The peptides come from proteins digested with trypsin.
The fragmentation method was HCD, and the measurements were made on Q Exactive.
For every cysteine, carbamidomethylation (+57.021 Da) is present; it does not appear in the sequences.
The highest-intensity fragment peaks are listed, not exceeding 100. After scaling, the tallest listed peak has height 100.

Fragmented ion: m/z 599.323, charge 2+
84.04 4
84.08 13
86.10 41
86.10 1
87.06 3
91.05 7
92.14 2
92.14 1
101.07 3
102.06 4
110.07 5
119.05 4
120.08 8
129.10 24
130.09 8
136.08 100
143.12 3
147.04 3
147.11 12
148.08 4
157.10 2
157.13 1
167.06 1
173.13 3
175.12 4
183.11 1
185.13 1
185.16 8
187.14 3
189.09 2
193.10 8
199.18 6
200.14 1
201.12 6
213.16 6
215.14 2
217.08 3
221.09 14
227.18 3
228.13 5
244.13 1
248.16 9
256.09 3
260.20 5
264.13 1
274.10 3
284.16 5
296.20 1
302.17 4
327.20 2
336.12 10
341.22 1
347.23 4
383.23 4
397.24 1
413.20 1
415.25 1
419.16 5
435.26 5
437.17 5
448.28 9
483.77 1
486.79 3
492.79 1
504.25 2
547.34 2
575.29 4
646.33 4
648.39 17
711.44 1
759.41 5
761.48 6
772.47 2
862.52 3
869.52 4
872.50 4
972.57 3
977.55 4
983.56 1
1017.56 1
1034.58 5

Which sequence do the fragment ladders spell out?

Since the precursor at m/z 599.323 has charge 2+, its neutral mass is 1196.631 Da.

The y ions, taken from the C-terminus, build up from water plus a proton (19.018):
y1 147.11: +128.09 = K
y2 248.16: +101.05 = T
y3 347.23: +99.07 = V
y4 448.28: +101.05 = T
y5 547.34: +99.06 = V
y6 648.39: +101.05 = T
y7 761.48: +113.09 = L/I
y8 862.52: +101.04 = T
y9 977.55: +115.03 = D
y10 1034.58: +57.03 = G
The whole peptide (MH+) lies 163.06 above the last y ion, matching Y

b series, N-terminal end first, starting from the mass of a proton (1.007):
b2 221.09: +220.08 = maybe G + Y; order not shown
b3 336.12: +115.03 = D
b4 437.17: +101.05 = T

The assignment is YGDTITVTVTK, and calculation gives its mass as 1196.629 Da. The ladders do not distinguish L from I.

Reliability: 99%
Peaks accounted for:
immonium K-17	84.08
immonium L/I	86.10
y1-18	129.10
y1-17	130.09
immonium Y	136.08
y1	147.11
internal TV-28	173.13
internal TV-18	183.11
internal TI-28	187.14
internal DT-28	189.09
a2	193.10
internal TV	201.12
internal TI	215.14
internal DT	217.08
b2	221.09
y2	248.16
internal GDT-18	256.09
internal GDT	274.10
internal TVT-18	284.16
internal TVT	302.17
b3	336.12
y3	347.23
internal TITV	415.25
b4-18	419.16
b4	437.17
y4	448.28
y5	547.34
y6	648.39
y7	761.48
y8	862.52
y9	977.55
y10	1034.58
Apparently also in the isolation window: VGAVLLAGGQGTR (2+, m/z 599.85): b2 157.10, y1 175.12, b3 228.13, b4 327.20, y6 575.29, y7 646.33, y8 759.41, y9 872.50